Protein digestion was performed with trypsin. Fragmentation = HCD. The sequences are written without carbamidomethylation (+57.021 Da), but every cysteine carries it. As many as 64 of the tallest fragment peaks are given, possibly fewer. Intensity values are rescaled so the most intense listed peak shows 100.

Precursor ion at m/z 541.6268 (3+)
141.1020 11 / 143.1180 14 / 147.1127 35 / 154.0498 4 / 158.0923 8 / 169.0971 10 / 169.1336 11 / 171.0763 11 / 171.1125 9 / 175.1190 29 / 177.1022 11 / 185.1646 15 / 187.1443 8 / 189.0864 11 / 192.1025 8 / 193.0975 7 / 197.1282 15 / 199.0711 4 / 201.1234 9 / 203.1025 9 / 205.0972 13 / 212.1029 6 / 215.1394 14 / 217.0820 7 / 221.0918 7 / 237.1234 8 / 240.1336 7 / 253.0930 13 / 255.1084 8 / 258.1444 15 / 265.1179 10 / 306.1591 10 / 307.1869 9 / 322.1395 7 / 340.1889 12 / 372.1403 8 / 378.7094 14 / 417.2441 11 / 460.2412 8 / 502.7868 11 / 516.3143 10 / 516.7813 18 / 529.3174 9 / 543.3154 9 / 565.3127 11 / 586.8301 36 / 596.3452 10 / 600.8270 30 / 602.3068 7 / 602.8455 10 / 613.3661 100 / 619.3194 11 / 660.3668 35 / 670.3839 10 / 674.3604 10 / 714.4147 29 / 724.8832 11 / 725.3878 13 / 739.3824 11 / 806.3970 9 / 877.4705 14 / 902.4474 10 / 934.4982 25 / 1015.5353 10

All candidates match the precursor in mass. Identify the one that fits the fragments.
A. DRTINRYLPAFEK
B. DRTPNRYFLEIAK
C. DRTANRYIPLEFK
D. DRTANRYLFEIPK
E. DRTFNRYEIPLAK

The answer is A, DRTINRYLPAFEK. Compare the matched b and y ions: 7 for A, 1 for B, 2 for C, 1 for D and 2 for E.

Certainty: high, 99%
Peaks accounted for: y1 = 147.1127, b6²⁺ = 378.7094, b7²⁺ = 460.2412, b8²⁺ = 516.7813, b9²⁺ = 565.3127, b10²⁺ = 600.8270, b11²⁺ = 674.3604, y2-H2O = 258.1444, b2-NH3 = 255.1084, b6-NH3 = 739.3824, b7-NH3 = 902.4474, b8-NH3 = 1015.5353